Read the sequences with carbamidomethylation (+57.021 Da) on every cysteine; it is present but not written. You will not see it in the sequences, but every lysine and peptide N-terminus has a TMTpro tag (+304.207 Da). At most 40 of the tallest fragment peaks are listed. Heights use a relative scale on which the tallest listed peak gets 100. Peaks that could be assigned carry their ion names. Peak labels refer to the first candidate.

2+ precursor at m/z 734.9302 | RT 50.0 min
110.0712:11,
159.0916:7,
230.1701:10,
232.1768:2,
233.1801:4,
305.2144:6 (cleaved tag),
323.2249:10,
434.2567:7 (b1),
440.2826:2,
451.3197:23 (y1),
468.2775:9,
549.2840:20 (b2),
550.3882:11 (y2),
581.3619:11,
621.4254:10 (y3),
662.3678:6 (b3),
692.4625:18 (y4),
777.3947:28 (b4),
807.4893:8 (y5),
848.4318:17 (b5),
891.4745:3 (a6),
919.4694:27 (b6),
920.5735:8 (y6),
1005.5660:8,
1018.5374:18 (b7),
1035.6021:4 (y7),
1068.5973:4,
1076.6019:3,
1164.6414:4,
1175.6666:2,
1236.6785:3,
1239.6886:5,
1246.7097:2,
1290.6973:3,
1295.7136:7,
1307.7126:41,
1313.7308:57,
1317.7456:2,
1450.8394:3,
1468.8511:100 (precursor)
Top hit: EDIDAAVK - high, 99%
Elemental formula: C52[13C]14H111N11[15N]4O21
Precursor mass error: +1.9 ppm
Explained intensity: 60%
Bond coverage: 7 of 7
Order not fixed by the main ion series: none

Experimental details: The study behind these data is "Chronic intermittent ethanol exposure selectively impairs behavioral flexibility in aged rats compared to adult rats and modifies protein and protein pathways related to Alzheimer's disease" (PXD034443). The sample was sourced from Rattus norvegicus. Sample details: material: hippocampus; time: young adult (8 weeks old at start); tmt mix: ethanol gavage and water gavage rats; fraction: 15. The peptides result from digestion with trypsin. Acquired on Q Exactive HF.